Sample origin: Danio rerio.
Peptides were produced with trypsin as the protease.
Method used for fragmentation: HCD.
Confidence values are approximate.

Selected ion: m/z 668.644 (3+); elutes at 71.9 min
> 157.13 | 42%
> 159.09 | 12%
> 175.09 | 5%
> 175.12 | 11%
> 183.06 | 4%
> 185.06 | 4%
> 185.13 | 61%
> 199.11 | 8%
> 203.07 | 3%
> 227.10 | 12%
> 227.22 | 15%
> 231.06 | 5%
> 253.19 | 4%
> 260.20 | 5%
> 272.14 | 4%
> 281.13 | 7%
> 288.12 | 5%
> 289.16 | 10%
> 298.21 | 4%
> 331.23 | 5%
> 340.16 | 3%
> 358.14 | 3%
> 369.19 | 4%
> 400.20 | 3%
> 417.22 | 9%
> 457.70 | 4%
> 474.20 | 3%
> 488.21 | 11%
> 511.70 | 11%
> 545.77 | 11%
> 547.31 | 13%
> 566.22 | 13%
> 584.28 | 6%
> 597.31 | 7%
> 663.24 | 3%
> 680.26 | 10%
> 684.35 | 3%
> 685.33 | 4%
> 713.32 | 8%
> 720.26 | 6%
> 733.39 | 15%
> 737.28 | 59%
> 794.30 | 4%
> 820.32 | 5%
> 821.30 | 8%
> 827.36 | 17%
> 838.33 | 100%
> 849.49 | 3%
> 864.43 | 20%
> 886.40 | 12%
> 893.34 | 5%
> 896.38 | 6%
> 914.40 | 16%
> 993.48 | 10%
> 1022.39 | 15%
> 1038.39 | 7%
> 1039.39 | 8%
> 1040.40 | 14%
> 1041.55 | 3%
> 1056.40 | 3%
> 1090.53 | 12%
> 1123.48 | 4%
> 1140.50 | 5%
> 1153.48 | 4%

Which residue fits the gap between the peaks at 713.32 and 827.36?
Gap of 114.04 observed, consistent with residue mass 114.04 for asparagine (N).

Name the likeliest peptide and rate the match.
DDTRPGANSPEMWSEAIK, very strong, 99%

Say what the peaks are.
imm. W at 159.09, a2 at 203.07, b2 at 231.06, y2 at 260.20, internal SEA at 288.12, y3 at 331.23, internal PGAN at 340.16, internal PEM at 358.14, b9²⁺ at 457.70, internal WSEA at 474.20, b4 at 488.21, y9²⁺ at 545.77, y5 at 547.31, b7 at 713.32, y6 at 733.39, b8 at 827.36, y7 at 864.43, a9 at 886.40, b9-H2O at 896.38, b9 at 914.40, y8 at 993.48, y9 at 1090.53, b11-NH3 at 1123.48, b11 at 1140.50

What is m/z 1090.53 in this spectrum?
The ion observed at m/z 1090.53 is y9. It represents the last 9 residues (PEMWSEAIK), charge 1+.

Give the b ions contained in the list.
b2, b4, b7, b8, b9 and b11.

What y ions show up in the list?
y2, y3, y5, y6, y7, y8 and y9.

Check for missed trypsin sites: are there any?
Count: 0.